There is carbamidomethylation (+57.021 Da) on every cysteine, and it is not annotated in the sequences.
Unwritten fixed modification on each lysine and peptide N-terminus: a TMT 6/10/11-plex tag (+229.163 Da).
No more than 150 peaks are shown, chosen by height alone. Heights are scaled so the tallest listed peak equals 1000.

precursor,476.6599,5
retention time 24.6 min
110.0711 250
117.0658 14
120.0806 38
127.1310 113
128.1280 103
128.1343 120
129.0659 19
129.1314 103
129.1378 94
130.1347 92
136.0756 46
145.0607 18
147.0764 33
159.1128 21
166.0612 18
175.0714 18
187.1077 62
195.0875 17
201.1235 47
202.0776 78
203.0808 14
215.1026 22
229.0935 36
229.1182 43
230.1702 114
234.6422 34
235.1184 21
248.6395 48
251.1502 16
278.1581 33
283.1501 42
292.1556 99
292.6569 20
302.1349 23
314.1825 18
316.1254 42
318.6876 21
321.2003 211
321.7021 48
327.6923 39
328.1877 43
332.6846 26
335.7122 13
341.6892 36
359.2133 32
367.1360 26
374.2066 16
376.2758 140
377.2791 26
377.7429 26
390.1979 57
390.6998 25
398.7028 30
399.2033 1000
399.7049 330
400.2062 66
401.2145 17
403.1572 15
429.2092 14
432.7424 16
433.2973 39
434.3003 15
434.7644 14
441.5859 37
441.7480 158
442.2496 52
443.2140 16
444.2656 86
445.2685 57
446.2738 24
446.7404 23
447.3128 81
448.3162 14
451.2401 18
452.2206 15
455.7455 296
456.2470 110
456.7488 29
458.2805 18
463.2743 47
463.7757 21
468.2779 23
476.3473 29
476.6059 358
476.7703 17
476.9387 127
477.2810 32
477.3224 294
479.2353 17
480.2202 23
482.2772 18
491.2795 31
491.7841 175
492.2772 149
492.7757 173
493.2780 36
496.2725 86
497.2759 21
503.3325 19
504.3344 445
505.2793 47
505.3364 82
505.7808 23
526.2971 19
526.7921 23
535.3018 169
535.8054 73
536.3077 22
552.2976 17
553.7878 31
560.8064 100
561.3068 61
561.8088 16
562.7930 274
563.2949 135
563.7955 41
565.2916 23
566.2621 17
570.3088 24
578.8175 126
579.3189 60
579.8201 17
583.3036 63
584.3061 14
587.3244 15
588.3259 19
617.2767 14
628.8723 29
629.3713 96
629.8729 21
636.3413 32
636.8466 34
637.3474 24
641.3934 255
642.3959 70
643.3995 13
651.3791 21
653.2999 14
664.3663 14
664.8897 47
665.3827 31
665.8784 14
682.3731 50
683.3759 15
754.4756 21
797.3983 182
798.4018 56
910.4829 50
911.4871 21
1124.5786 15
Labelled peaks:
- 376.2758: y1 +K
- 447.3128: y2 +A
- 504.3344: y3 +G
- 641.3934: y4 +H
- 321.2003: y4^2+
- 754.4756: y5 +I
- 377.7429: y5^2+
- 434.7644: y6^2+ +N
- 463.2743: y7^2+ +G
- 491.7841: y8^2+ +G
- 535.3018: y9^2+ +S
- 578.8175: y10^2+ +S
- 359.2133: b1 +E
- 496.2725: b2 +H
- 248.6395: b2^2+
- 583.3036: b3 +S
- 292.1556: b3^2+
- 682.3731: b4 +V
- 341.6892: b4^2+
- 797.3983: b5 +D
- 399.2033: b5^2+
- 910.4829: b6 +L
- 455.7455: b6^2+
- 505.2793: b7^2+ +V
- 1124.5786: b8 +D
- 562.7930: b8^2+
- 526.2971: y9-H2O^2+
- 526.7921: y9-NH3^2+
- 570.3088: y10-NH3^2+
- 565.2916: b3-H2O
- 283.1501: b3-H2O^2+
- 664.3663: b4-H2O
- 332.6846: b4-H2O^2+
- 390.1979: b5-H2O^2+
- 446.7404: b6-H2O^2+
- 553.7878: b8-H2O^2+
- 468.2779: a2
- 117.0658: int SG-CO
- 129.0659: int GA
- 145.0607: int SG
- 147.0764: int SS-CO
- 159.1128: int SV-CO
- 175.0714: int SS
- 187.1077: int SV
- 195.0875: int HG
- 201.1235: int DL-CO
- 215.1026: int VD
- 229.0935: int GGN
- 229.1182: int DL
- 251.1502: int IH
- 302.1349: int SVD
- 316.1254: int SGGN
- 328.1877: int VDL
- 443.2140: int DLVD
- 110.0711: imm. H
- 230.1702: intact tag
- 127.1310: reporter
- 128.1280: reporter
- 128.1343: reporter
- 129.1314: reporter
- 129.1378: reporter
- 130.1347: reporter
- 292.6569: b3^2+ iso1
- 321.7021: y4^2+ iso1
- 377.2791: y1 iso1
- 390.6998: b5-H2O^2+ iso1
- 399.7049: b5^2+ iso1
- 400.2062: b5^2+ iso2
- 448.3162: y2 iso1
- 456.2470: b6^2+ iso1
- 456.7488: b6^2+ iso2
- 463.7757: y7^2+ iso1
- 497.2759: b2 iso1
- 505.3364: y3 iso1
- 505.7808: b7^2+ iso1
- 535.8054: y9^2+ iso1
- 536.3077: y9^2+ iso2
- 563.2949: b8^2+ iso1
- 563.7955: b8^2+ iso2
- 579.3189: y10^2+ iso1
- 579.8201: y10^2+ iso2
- 584.3061: b3 iso1
- 642.3959: y4 iso1
- 643.3995: y4 iso2
- 683.3759: b4 iso1
- 798.4018: b5 iso1
- 911.4871: b6 iso1
Suggested sequence: EHSVDLVDVSSGGNIHGAK, confident
Elemental formula: C96[13C]8H169N27[15N]2O34
Theoretical neutral mass: 2378.2596 Da
Mass error: +1.5 ppm
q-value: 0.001
Observed mass: 2378.263 Da

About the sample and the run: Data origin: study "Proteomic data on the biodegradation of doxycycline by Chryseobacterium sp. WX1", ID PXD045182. Organism(s): Chryseobacterium sp. P567. Sample details: strain: WX1; material: cells; time: 24 h; medium: doxycycline degradation medium. Protein digestion was performed with trypsin. Fragmentation: HCD; instrument: Orbitrap Exploris 480.